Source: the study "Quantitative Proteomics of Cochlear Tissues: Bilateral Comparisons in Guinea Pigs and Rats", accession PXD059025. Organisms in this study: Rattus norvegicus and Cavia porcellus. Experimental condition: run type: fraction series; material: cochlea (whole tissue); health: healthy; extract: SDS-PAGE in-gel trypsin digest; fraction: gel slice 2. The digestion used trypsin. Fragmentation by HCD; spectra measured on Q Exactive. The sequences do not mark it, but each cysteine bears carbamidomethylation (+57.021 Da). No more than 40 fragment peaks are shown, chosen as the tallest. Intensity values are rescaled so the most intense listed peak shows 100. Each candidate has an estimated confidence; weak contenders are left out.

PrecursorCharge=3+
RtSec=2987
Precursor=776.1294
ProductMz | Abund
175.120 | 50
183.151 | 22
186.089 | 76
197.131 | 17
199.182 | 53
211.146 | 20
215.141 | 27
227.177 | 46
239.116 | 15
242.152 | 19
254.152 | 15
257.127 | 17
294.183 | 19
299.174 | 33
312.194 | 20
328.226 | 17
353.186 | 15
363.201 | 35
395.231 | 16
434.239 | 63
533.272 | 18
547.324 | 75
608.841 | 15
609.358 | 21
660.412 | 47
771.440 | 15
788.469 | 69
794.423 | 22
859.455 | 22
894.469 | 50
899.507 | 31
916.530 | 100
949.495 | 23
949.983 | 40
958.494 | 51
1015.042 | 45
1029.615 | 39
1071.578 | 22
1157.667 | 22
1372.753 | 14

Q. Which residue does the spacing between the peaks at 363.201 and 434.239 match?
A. The residue mass of alanine (A) is 71.037, which matches the gap of 71.038.

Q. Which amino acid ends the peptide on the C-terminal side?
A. That is arginine (R).

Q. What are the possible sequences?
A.
- LLTPITTLTSQQIQQILASTR (confidence 99%)

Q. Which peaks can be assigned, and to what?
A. 175.120 is y_1, 183.151 is PI-CO internal, 197.131 is LT-H2O internal, 199.182 is a_2, 211.146 is PI internal, 215.141 is LT internal, 227.177 is b_2, 242.152 is QI internal, 257.127 is QQ internal, 294.183 is LTP-H2O internal, 312.194 is LTP internal, 328.226 is b_3, 363.201 is y_3, 434.239 is y_4, 547.324 is y_5, 660.412 is y_6, 771.440 is y_7-NH3, 788.469 is y_7, 899.507 is y_8-NH3, 916.530 is y_8, 1029.615 is y_9, 1157.667 is y_10, 1372.753 is y_12